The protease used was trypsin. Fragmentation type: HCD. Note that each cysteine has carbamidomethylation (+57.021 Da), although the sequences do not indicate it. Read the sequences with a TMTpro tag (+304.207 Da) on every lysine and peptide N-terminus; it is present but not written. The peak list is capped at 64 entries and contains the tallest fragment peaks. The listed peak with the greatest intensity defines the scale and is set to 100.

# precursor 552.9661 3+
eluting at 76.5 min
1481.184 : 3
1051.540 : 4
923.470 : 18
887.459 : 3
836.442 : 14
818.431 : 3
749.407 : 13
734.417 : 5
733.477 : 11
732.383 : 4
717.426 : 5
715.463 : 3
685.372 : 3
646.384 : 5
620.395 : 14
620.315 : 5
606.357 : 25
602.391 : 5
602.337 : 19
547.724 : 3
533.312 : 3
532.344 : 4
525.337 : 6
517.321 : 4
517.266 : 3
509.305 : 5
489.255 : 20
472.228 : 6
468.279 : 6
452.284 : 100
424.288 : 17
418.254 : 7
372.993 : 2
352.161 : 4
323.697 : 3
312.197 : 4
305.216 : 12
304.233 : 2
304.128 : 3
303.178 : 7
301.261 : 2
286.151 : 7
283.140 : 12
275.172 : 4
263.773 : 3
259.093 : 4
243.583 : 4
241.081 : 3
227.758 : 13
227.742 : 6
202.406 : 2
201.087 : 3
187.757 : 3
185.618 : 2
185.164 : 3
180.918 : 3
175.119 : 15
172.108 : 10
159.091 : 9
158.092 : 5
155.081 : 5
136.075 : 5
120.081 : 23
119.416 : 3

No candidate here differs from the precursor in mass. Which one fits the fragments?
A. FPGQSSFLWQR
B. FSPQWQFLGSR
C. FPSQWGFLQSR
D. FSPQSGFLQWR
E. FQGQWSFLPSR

The answer is FPGQSSFLWQR, option A. For the b and y ions, the match counts are 11 for A, 2 for B, 2 for C, 5 for D and 2 for E.

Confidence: 99%
Peak identities:
  452.284 b1
  606.357 b3
  120.081 F immonium
  489.255 y3
  602.337 y4
  923.470 y7
  424.288 a1
  175.119 y1
  836.442 y6
  749.407 y5
  283.140 internal PGQ
  305.216 intact tag
  159.091 W immonium
  303.178 y2
  286.151 y2-NH3
  472.228 y3-NH3
  734.417 b4
  155.081 internal PG
  158.092 y1-NH3
  1051.540 y8
  732.383 y5-NH3
  818.431 y6-H2O
  517.266 y8-H2O(2+)